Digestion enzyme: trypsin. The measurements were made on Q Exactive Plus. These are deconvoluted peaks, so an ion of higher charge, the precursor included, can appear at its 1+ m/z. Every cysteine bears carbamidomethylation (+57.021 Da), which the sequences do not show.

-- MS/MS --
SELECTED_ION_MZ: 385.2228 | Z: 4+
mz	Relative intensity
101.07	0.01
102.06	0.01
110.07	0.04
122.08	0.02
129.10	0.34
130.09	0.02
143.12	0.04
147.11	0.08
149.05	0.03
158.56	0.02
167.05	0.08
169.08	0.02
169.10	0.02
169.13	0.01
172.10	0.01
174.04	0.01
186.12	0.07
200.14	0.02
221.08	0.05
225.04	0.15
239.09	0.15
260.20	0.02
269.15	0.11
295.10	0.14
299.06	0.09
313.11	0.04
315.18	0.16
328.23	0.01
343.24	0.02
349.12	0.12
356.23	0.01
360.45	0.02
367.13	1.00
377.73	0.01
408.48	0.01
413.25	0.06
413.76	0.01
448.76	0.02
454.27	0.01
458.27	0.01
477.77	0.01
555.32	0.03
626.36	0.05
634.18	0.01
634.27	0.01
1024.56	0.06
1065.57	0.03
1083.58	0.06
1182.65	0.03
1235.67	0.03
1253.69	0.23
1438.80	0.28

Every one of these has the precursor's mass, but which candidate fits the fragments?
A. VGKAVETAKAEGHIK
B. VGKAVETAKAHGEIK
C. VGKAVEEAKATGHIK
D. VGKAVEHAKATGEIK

C = VGKAVEEAKATGHIK. Matching b and y ions: 9 for A, 8 for B, 13 for C and 8 for D.

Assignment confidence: confident, 99%
Peaks accounted for:
m/z 147.11: y(1) +K
m/z 260.20: y(2) +I
m/z 454.27: y(4) +GH
m/z 555.32: y(5) +T
m/z 626.36: y(6) +A
m/z 377.73: y(7) 2+ +K
m/z 413.25: y(8) 2+ +A
m/z 477.77: y(9) 2+ +E
m/z 1083.58: y(10) +E
m/z 1182.65: y(11) +V
m/z 1253.69: y(12) +A
m/z 1438.80: y(14) +GK
m/z 360.45: y(14) 4+
m/z 356.23: b(4)
m/z 130.09: y(1)-NH3
m/z 1065.57: y(10)-H2O
m/z 1235.67: y(12)-H2O
m/z 129.10: a(2)
m/z 328.23: a(4)
m/z 102.06: imm E
m/z 110.07: imm H